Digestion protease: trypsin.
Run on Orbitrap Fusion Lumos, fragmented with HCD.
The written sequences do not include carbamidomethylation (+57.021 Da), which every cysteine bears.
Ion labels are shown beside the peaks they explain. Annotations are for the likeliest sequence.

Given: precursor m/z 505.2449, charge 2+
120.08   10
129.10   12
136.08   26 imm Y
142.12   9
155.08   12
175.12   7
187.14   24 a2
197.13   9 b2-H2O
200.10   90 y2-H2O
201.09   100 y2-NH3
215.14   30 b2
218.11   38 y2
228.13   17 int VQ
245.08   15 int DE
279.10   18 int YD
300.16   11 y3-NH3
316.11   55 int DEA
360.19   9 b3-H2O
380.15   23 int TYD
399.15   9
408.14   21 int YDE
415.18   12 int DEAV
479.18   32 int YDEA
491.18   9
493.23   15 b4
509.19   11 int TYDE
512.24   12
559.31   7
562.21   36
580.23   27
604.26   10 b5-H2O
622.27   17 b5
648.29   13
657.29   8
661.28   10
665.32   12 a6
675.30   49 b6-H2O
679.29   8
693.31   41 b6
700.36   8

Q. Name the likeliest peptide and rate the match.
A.
1) LTYDEAVQA [confident, 99%]

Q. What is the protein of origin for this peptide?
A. Hyaluronan and proteoglycan link protein 1 (HAPLN1, P10915), residues 270 to 278.